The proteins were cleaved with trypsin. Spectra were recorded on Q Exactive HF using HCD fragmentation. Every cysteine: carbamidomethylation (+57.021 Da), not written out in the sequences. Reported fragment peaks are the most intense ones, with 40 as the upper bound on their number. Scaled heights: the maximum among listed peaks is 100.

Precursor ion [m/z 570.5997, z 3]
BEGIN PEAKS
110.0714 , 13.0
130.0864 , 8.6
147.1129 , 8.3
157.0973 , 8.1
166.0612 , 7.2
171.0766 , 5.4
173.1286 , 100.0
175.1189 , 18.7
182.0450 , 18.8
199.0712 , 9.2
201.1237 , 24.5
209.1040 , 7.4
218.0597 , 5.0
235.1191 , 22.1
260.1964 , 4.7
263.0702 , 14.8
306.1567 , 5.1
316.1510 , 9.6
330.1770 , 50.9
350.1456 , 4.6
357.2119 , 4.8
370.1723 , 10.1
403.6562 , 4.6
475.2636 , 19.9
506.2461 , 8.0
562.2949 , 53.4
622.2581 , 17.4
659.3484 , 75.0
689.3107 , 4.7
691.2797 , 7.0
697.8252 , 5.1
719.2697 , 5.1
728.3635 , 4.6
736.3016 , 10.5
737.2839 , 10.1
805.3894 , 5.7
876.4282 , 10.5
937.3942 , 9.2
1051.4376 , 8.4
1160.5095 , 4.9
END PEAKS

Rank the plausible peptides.
* SLDPHASNDNPSSNVR | firm

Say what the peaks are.
110.0714 -> imm H, 173.1286 -> a2+, 175.1189 -> y1+, 201.1237 -> b2+, 209.1040 -> internal-HA, 235.1191 -> internal-PH, 306.1567 -> internal-PHA, 316.1510 -> b3+, 330.1770 -> y6++, 350.1456 -> internal-DPH, 475.2636 -> y4+, 562.2949 -> y5+, 622.2581 -> internal-PHASND, 659.3484 -> y6+, 689.3107 -> y13-NH3++, 697.8252 -> y13++, 937.3942 -> b9+, 1051.4376 -> b10+

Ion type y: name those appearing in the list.
y1, y4, y5, y6 and y13.